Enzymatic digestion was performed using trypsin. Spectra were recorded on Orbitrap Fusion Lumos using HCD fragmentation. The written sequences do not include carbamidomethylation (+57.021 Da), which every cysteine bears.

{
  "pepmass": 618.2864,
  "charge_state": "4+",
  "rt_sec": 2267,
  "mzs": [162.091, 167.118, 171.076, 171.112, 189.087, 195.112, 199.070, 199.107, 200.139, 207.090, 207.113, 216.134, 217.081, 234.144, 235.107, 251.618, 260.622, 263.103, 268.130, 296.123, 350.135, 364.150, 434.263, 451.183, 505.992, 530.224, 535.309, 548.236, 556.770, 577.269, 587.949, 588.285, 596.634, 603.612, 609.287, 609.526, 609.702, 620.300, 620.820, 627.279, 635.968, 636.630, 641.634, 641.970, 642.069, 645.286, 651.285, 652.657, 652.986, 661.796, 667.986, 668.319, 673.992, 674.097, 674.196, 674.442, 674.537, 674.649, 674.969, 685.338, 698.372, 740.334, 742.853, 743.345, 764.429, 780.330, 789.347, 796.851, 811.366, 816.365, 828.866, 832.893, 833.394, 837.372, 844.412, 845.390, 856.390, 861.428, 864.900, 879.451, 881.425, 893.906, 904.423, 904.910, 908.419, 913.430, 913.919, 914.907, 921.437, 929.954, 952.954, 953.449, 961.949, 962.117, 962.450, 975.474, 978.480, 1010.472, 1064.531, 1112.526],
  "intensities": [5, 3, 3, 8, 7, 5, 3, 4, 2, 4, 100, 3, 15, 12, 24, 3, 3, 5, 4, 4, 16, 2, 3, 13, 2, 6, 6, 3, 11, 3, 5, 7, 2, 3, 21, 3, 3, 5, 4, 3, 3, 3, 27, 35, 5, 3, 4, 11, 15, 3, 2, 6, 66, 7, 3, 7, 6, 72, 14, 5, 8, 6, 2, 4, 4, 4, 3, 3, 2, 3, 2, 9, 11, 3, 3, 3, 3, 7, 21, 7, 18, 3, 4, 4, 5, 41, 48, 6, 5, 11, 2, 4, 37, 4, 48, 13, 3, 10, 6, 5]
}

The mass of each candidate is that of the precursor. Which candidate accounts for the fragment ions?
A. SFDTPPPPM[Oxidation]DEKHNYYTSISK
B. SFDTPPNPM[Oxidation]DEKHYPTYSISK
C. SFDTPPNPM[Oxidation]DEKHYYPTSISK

A.

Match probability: 99%
Peak identities: {"PP-CO internal": 167.118, "TS-H2O internal": 171.076, "TP-CO internal": 171.112, "TS internal": 189.087, "PP internal": 195.112, "DT-H2O internal": 199.070, "TP internal": 199.107, "a2": 207.113, "y2-H2O": 216.134, "DT internal": 217.081, "y2": 234.144, "b2": 235.107, "FD internal": 263.103, "b3": 350.135, "FDT internal": 364.150, "y4": 434.263, "b4": 451.183, "b5-H2O": 530.224, "y5": 535.309, "b5": 548.236, "y9++": 556.770, "y15+++": 609.287, "y10++": 620.820, "b6-H2O": 627.279, "y16+++": 641.634, "y16+++ isotope": 641.970, "b6": 645.286, "y17+++": 673.992, "y11++": 685.338, "y6": 698.372, "y12++": 742.853, "b14-NH3++": 796.851, "y13++": 816.365, "y14-CH4SO++": 832.893, "y14-CH4SO++ isotope": 833.394, "y7-NH3": 844.412, "y14-NH3++": 856.390, "y7": 861.428, "y14++": 864.900, "y15-CH4SO++": 881.425, "y15-H2O++": 904.423, "y15-NH3++": 904.910, "y15++": 913.430, "y16-CH4SO++": 929.954, "y16-H2O++": 952.954, "y16-NH3++": 953.449, "y16++": 961.949, "y16++ isotope": 962.450, "y8": 975.474, "y17-CH4SO++": 978.480, "y17++": 1010.472, "y9": 1112.526}